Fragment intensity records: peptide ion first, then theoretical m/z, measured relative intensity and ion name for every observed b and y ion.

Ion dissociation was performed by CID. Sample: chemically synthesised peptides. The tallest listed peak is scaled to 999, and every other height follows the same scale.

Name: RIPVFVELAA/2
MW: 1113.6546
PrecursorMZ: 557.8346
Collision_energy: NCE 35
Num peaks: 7
403.219 10 y4
421.250 30 b7++
477.792 250 b8++
513.311 999 b9++
712.450 30 b6
841.493 40 b7
954.577 40 b8

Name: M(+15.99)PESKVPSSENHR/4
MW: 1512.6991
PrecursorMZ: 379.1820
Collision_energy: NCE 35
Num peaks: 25
175.119 20 y1
213.614 40 y3++
245.095 20 b2
276.132 410 y7+++
295.136 20 b5++
309.154 120 y8+++
312.178 70 y2
321.651 40 y5++
344.670 110 b6++
351.853 40 y9+++
365.167 70 y6++
374.138 20 b3
413.694 999 y7++
426.221 30 y3
447.203 10 b12+++
456.229 320 y12+++
461.170 10 b4
463.228 90 y8++
480.229 50 b9++
544.750 30 b10++
570.791 20 y10++
589.265 80 b5
642.295 20 y5
688.333 30 b6
729.327 10 y6

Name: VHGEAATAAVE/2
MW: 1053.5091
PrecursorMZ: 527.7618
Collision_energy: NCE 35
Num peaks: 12
247.129 100 y2
318.166 20 y3
369.182 30 b8++
389.203 20 y4
404.701 400 b9++
454.235 999 b10++
490.251 40 y5
565.273 30 b6
666.321 40 b7
737.358 60 b8
808.395 480 b9
907.463 240 b10